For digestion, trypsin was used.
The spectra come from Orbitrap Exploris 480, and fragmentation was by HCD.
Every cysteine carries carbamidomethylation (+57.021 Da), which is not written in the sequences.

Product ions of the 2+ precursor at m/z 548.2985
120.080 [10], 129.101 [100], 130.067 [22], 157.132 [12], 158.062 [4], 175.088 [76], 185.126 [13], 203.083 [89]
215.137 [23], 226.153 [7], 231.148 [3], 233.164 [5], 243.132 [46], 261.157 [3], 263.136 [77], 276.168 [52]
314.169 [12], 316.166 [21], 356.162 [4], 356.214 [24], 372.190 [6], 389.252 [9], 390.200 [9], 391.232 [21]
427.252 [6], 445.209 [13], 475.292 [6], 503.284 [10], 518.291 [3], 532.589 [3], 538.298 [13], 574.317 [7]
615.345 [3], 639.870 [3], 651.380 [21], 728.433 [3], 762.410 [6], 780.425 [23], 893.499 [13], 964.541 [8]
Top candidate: MALELFKPF (very strong)
Molecular formula: C54H82N10O12S
Precursor error: -0.9 ppm
Intensity explained: 80%
Cleavages seen: 7 of 8
Observed mass: 1094.582 Da
Specificity: one end was not made by the enzyme
Fragment assignments:
120.080 [10] immonium F, 129.101 [100] ?, 130.067 [22] ?, 157.132 [12] internal AL-CO, 158.062 [4] ?, 175.088 [76] a2+, 185.126 [13] internal AL, 203.083 [89] b2+
215.137 [23] internal LE-CO, 226.153 [7] internal KP, 231.148 [3] ?, 233.164 [5] internal LF-CO, 243.132 [46] internal LE, 261.157 [3] internal LF, 263.136 [77] y2+, 276.168 [52] internal FK
314.169 [12] internal ALE, 316.166 [21] b3+, 356.162 [4] ?, 356.214 [24] internal LEL, 372.190 [6] internal ELF-H2O, 389.252 [9] internal LFK, 390.200 [9] internal ELF, 391.232 [21] y3+
427.252 [6] internal ALEL, 445.209 [13] b4+, 475.292 [6] ?, 503.284 [10] internal LELF, 518.291 [3] internal ELFK, 532.589 [3] ?, 538.298 [13] y4+, 574.317 [7] ?
615.345 [3] ?, 639.870 [3] ?, 651.380 [21] y5+, 728.433 [3] ?, 762.410 [6] y6-H2O+, 780.425 [23] y6+, 893.499 [13] y7+, 964.541 [8] y8+